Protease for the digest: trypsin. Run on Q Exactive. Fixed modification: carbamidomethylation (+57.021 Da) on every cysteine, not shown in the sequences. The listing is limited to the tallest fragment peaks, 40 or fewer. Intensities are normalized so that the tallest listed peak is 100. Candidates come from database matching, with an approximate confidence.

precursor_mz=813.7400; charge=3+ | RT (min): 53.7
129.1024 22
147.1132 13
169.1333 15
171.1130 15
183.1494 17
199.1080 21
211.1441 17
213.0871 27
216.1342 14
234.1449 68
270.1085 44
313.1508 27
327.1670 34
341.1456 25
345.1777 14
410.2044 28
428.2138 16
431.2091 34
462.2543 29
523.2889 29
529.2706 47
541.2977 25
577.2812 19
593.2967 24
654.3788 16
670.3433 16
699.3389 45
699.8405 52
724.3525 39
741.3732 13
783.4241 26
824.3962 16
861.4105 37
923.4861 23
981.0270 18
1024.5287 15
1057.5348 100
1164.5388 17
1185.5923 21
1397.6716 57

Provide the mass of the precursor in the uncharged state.
In daltons, 2438.198, from (m/z − 1.00728) × 3.

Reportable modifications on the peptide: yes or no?
No.

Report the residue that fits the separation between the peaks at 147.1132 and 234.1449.
The gap is 87.0317, which matches serine (S), residue mass 87.0320.

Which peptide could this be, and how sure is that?
#1 IPTGATIEASTPDGAPVHFDVESK, probability 0.99

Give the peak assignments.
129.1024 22 y1-18
147.1132 13 y1
169.1333 15 ?
171.1130 15 internal-PT-28
183.1494 17 a2
199.1080 21 internal-PT
211.1441 17 b2
213.0871 27 internal-PD
216.1342 14 y2-18
234.1449 68 y2
270.1085 44 internal-PDG
313.1508 27 ?
327.1670 34 internal-PTGA
341.1456 25 internal-PDGA
345.1777 14 y3-18
410.2044 28 ?
428.2138 16 internal-PTGAT
431.2091 34 y7^2
462.2543 29 y4
523.2889 29 b6-18
529.2706 47 y9^2
541.2977 25 b6
577.2812 19 y5
593.2967 24 y11^2
654.3788 16 b7
670.3433 16 ?
699.3389 45 y13^2
699.8405 52 y13^2 M+1
724.3525 39 y6
741.3732 13 ?
783.4241 26 b8
824.3962 16 ?
861.4105 37 y7
923.4861 23 b10-18
981.0270 18 ?
1024.5287 15 b11-18
1057.5348 100 y9
1164.5388 17 ?
1185.5923 21 y11
1397.6716 57 y13

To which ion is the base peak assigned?
mz=1057.5348; ion=y9; description=the last 9 residues (PVHFDVESK), charge 1+

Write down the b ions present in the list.
b2, b6, b7 and b8.

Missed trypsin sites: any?
No, none.

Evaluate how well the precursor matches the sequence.
The theoretical m/z is 813.7395, which gives an error of +0.7 ppm.